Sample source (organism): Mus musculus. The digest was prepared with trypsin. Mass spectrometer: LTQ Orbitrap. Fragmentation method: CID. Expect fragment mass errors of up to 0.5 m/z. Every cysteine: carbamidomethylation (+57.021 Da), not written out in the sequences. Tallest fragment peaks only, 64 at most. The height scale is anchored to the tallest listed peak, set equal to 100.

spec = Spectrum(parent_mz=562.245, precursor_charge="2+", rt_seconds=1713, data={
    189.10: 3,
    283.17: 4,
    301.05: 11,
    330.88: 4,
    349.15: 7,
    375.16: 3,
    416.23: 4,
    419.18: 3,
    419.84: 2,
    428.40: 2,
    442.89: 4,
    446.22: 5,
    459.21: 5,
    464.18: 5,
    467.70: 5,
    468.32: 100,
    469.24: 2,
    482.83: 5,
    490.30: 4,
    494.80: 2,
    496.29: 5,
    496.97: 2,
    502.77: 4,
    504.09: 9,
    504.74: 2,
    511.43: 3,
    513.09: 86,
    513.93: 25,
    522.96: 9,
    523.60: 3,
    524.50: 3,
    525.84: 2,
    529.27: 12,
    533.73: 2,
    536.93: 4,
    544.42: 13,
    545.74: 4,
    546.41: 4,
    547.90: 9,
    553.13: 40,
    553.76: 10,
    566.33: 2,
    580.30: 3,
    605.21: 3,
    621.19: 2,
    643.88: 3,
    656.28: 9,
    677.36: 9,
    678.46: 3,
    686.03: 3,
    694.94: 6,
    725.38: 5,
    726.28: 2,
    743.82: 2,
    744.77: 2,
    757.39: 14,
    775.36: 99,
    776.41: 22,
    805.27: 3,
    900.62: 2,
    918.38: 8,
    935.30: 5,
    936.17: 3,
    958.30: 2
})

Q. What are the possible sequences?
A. TSCPPLS[Phospho]PGK - 0.99

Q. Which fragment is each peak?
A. 468.32: y4 or y8++; 775.36: y7; 513.09: parent-H3PO4++; 553.13: parent-H2O++; 776.41: y7 isotope; 757.39: y7-H2O; 301.05: y3; 677.36: y7-H3PO4; 656.28: b6; 918.38: y8-NH3; 349.15: b3; 446.22: b4; 725.38: b7-H3PO4; 935.30: y8; 283.17: y3-H2O; 936.17: y8 isotope; 805.27: b7-H2O; 580.30: y6-H3PO4; 189.10: b2; 726.28: b7-H3PO4 isotope

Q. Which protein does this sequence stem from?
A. BTB/POZ domain-containing protein KCTD19 (Kctd19, Q562E2), residues 264 to 273.